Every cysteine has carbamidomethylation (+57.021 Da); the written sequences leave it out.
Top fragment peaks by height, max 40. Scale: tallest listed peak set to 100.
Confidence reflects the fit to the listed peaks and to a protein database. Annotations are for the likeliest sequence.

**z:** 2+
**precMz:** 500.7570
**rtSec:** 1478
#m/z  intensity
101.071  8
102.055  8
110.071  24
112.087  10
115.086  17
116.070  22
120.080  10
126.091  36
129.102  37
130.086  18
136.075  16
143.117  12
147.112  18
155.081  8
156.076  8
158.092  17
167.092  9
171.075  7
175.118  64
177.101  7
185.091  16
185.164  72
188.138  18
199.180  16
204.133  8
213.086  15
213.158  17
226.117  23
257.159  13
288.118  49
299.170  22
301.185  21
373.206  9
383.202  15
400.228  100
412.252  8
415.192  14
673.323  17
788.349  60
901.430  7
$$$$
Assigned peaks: 175.118 (y1 +R) | 400.228 (y3 +PQ) | 673.323 (y6 +SAD) | 788.349 (y7 +D) | 901.430 (y8 +L) | 213.158 (b2 +VL) | 158.092 (y1-NH3) | 383.202 (y3-NH3) | 185.164 (a2) | 185.091 (DP-CO internal) | 213.086 (DP internal) | 226.117 (PQ internal) | 101.071 (imm(Q)) | 112.087 (imm(R-NH3))
Shortlist:
- VLDSADPQR (confident, 99%)
Modified residues: none
Molecular formula: C41H69N13O16
Cleavages seen: 5 of 8
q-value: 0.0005
Source protein: Rasputin, putative (Bma-gtbp-1, A0A4E9EX33)
Species: Brugia malayi
Order not shown by the fragments: S4-D6, P7-Q8

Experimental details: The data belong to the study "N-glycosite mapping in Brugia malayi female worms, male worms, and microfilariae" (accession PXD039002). Organism: Brugia malayi. The sample: material: microfilariae; time: microfilariae; treatment: PNGase F deglycosylation in 18O water; extract: total tryptic peptides (no enrichment). Cleaved with trypsin. The mass spectrometer used was Q Exactive, with HCD as the fragmentation method.